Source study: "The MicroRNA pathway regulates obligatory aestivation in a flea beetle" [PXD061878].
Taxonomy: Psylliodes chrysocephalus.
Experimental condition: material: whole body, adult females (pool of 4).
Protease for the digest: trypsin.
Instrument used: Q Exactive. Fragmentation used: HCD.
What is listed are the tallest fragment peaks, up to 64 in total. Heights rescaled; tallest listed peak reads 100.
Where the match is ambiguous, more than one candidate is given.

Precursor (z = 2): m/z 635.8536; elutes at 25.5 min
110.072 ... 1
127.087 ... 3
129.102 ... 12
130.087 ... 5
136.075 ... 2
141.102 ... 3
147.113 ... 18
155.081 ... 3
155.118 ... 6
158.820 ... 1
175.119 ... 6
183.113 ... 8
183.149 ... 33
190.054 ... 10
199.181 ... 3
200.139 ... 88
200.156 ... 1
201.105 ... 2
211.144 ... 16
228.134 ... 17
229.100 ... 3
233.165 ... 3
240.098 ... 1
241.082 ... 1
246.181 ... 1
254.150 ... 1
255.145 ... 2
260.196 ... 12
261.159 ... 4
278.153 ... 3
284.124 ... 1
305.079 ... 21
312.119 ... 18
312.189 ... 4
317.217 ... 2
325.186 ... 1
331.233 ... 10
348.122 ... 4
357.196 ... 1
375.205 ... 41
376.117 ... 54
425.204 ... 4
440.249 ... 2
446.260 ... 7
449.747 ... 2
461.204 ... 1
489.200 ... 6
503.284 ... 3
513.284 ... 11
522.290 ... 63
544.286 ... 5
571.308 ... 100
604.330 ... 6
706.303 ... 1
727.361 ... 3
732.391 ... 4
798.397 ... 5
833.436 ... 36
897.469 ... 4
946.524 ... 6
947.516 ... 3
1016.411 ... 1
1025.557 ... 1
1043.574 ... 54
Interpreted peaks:
y1	147.113
y2	246.181
y3	317.217
y4	446.260
y5	503.284
y6	604.330
y7	732.391
y8	833.436
y9	946.524
y10	1043.574
y10²⁺	522.290
b2	228.134
b3	325.186
y1-H2O	129.102
y1-NH3	130.087
y10-H2O	1025.557
y10-H2O²⁺	513.284
a2	200.139
internal-IP-CO	183.149
internal-IP	211.144
internal-PIT	312.189
internal-PITQ	440.249
Best candidate: NIPITQTGEAVK
Match confidence: secure, 99%
PTMs: none | Elemental formula: C55H95N15O19 | Precursor error: -0.2 ppm | Bond coverage: 10 of 11 | Precursor neutral mass: 1269.693 Da